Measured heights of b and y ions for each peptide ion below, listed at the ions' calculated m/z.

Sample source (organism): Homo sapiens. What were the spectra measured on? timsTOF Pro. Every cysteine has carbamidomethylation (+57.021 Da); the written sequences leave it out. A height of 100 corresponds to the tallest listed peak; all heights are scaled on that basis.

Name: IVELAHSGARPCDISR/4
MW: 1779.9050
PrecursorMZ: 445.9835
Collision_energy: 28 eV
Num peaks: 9
375.235 52 y3
559.772 83 y10++
628.302 58 y11++
646.332 69 b12++
663.820 16 y12++
720.362 100 y13++
747.345 36 y6
750.414 44 b7
784.884 81 y14++

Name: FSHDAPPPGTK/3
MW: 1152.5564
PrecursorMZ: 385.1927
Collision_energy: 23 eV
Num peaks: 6
305.182 32 y3
402.235 100 y4
487.194 47 b4
499.287 79 y5
558.231 53 b5
655.283 34 b6

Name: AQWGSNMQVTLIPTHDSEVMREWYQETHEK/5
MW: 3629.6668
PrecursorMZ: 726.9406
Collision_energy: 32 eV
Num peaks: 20
200.103 84 b2
386.182 41 b3
413.214 37 y3
443.204 53 b4
514.262 65 y4
643.305 38 y5
644.279 56 b6
771.363 33 y6
775.319 47 b7
882.904 49 y13++
903.378 100 b8
926.420 77 y14++
934.427 33 y7
983.934 35 y15++
1002.446 32 b9
1052.463 46 y16++
1102.987 56 y17++
1103.494 62 b10
1151.513 43 y18++
1635.758 8 y12